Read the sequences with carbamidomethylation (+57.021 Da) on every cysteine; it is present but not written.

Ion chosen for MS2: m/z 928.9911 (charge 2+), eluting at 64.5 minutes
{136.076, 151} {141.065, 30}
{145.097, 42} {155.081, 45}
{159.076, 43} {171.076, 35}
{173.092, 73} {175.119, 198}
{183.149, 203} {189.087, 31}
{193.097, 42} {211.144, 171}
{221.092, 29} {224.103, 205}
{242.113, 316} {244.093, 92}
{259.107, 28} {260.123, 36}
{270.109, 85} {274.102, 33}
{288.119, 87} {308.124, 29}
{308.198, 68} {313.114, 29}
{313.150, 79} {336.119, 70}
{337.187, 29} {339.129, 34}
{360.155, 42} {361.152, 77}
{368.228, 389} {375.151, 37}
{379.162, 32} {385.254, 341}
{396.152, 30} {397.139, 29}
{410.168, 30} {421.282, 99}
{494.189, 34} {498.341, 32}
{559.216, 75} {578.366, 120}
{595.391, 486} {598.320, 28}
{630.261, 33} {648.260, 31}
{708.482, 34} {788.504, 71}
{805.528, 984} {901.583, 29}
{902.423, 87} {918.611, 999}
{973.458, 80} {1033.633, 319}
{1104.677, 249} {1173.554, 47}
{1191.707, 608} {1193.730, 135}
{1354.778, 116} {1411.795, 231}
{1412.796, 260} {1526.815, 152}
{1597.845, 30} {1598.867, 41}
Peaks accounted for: y_1 +R = 175.119, y_3 +PI = 385.254, y_4 +L = 498.341, y_5 +P = 595.391, y_6 +L = 708.482, y_7 +P = 805.528, y_8 +L = 918.611, y_9 +D = 1033.633, y_10 +A = 1104.677, y_11 +S = 1191.707, y_12 +Y = 1354.778, y_13 +G = 1411.795, y_14 +D = 1526.815, y_15 +A = 1597.845, b_2 +AS = 159.076, b_3 +T = 260.123, y_3-NH3 = 368.228, y_5-NH3 = 578.366, y_7-NH3 = 788.504, y_8-NH3 = 901.583, b_2-H2O = 141.065, b_3-H2O = 242.113, b_4-H2O = 313.150, b_7-H2O = 648.260, internal TA-CO = 145.097, internal TA-H2O = 155.081, internal ST-H2O = 171.076, internal TA = 173.092, internal LP-CO = 183.149, internal ST = 189.087, internal GY-CO = 193.097, internal LP = 211.144, internal GY = 221.092, internal ADG = 244.093, internal TAD-H2O = 270.109, internal SAD = 274.102, internal TAD = 288.119, internal GYS = 308.124, internal PLP = 308.198, internal DGY = 336.119, internal STAD = 375.151, internal GYSA = 379.162, internal LPLP = 421.282, Y immonium = 136.076, y_13 isotope = 1412.796
Ranking:
1) ASTADGYSADLPLPLPIR, probability 99%
Calculated monoisotopic mass: 1855.9680 Da
Mass error: -0.2 ppm
Explained intensity: 87%
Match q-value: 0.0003
Protein match: Desmocollin-3 (DSC3, Q14574)
Position in protein: 215-232
Organism: Homo sapiens
Precursor neutral mass: 1855.968 Da
Stretches of unproven order: A1-S2, P16-I17

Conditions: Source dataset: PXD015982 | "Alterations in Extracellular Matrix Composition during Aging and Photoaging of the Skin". The sample was obtained from Homo sapiens. The sample: material: skin, inner arm (sun-protected). The digesting enzyme was trypsin. Instrument = LTQ Orbitrap Velos.